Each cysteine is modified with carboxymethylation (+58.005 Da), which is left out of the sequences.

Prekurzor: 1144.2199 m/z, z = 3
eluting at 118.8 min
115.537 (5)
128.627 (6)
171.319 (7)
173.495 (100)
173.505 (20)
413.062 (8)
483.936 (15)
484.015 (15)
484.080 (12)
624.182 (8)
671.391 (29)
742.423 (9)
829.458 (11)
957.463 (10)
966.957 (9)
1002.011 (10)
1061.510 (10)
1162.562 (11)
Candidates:
#1 VLSSCPQAGEATLLAPSTEAGGGLTCASAPQGTLR - low
Measured neutral mass: 3429.638 Da
Ion assignments: 671.391 = y6+, 742.423 = y7+ +A, 829.458 = y8+ +S, 1061.510 = y10+ +CA, 1162.562 = y11+ +T, 957.463 = y20-H2O++

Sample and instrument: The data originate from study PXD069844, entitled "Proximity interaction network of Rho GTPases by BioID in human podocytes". The sample analysed here came from Homo sapiens. Sample details: material: immortalized podocytes, streptavidin pulldown; treatment: BioID bait Cdc42; genotype: wild type. Cleavage enzyme: trypsin. These spectra were measured on Orbitrap Fusion.